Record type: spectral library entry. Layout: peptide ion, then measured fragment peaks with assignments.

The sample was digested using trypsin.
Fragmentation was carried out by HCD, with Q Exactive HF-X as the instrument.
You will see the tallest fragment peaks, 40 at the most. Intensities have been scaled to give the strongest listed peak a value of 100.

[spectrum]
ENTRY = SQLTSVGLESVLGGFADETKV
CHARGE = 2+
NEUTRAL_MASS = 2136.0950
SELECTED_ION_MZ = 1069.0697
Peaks
* (129.104 19)
* (136.078 12)
* (215.142 12) <LT internal>
* (216.101 60) <b2>
* (230.080 16)
* (242.153 12) <QL internal>
* (246.184 14) <y2>
* (300.923 21)
* (301.118 23)
* (329.187 27) <b3>
* (430.233 14) <b4>
* (454.233 14)
* (481.246 12)
* (484.769 25)
* (499.259 14) <b5-H2O>
* (551.300 21)
* (598.327 23) <b6-H2O>
* (662.349 14) <y6>
* (772.349 20)
* (828.892 13)
* (865.458 12)
* (866.442 22) <y8>
* (923.458 53) <y9>
* (950.514 12)
* (968.528 100)
* (978.558 12)
* (1036.546 37) <y10>
* (1090.450 14)
* (1093.584 17)
* (1135.622 15) <y11>
* (1136.611 18)
* (1164.611 15)
* (1195.661 15)
* (1222.645 25) <y12>
* (1265.666 25)
* (1351.691 26) <y13>
* (1378.740 14)
* (1521.796 55) <y15>
* (1620.851 12) <y16>
* (1707.928 12)
Probability: 99%

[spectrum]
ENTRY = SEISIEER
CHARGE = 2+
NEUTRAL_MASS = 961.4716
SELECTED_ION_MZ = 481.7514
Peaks
* (102.057 4) <E immonium>
* (120.083 3)
* (126.057 8)
* (129.104 5)
* (147.114 5)
* (154.052 12)
* (171.079 10)
* (173.131 8) <IS-CO internal>
* (175.122 17) <y1>
* (189.090 57) <a2>
* (199.074 3) <b2-H2O>
* (199.183 53)
* (201.126 13) <IS internal>
* (215.142 3)
* (217.085 79) <b2>
* (221.132 3)
* (227.179 10)
* (248.164 6)
* (269.200 3)
* (300.943 4)
* (304.166 16) <y2>
* (330.171 5) <b3>
* (359.126 4)
* (373.709 3) <y6 2+>
* (379.204 6)
* (399.192 4) <b4-H2O>
* (433.210 14) <y3>
* (490.166 3)
* (546.296 19) <y4>
* (571.321 4)
* (573.206 3)
* (599.335 4)
* (622.297 11)
* (633.329 100) <y5>
* (719.307 5)
* (720.300 4)
* (731.408 5)
* (737.324 69)
* (746.415 66) <y6>
* (850.411 13)
Probability: 99%